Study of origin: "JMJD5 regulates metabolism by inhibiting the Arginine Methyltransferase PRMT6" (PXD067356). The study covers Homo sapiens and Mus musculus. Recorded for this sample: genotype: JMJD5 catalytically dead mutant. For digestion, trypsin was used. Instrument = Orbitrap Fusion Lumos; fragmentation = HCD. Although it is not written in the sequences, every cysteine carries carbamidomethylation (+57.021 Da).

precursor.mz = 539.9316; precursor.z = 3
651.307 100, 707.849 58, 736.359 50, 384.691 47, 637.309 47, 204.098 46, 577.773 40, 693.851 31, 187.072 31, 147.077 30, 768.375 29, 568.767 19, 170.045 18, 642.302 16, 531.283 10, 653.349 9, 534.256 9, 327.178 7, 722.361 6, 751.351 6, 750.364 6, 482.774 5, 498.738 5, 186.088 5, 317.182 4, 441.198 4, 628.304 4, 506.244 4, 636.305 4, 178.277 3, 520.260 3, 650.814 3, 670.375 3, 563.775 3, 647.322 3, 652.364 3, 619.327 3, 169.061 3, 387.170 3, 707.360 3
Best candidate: RQRPDDPMASFLGQ - 99%
PTMs: none; Elemental formula: C68H108N22O22S; Precursor error: +0.0 ppm; Explained intensity: 77%; Backbone bonds with an ion: 8 of 13; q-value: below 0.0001; Residues whose order the peaks leave open: R1-D5, P7-M8
Assignments:
651.307 100 b11 2+, 707.849 58 b12 2+, 736.359 50 b13 2+, 384.691 47 b6 2+, 637.309 47 ?, 204.098 46 y2, 577.773 40 b10 2+, 693.851 31 ?, 187.072 31 y2-NH3, 147.077 30 y1, 768.375 29 b6, 568.767 19 b10-H2O 2+, 170.045 18 ?, 642.302 16 b11-H2O 2+, 531.283 10 ?, 653.349 9 b5, 534.256 9 b9 2+, 327.178 7 b5 2+, 722.361 6 ?, 751.351 6 b6-NH3, 750.364 6 b6-H2O, 482.774 5 ?, 498.738 5 b8 2+, 186.088 5 y2-H2O, 317.182 4 y3, 441.198 4 ?, 628.304 4 ?, 506.244 4 ?, 636.305 4 ?, 178.277 3 ?, 520.260 3 ?, 650.814 3 ?, 670.375 3 ?, 563.775 3 ?, 647.322 3 int PMASFL, 652.364 3 ?, 619.327 3 ?, 169.061 3 ?, 387.170 3 int PMAS, 707.360 3 ?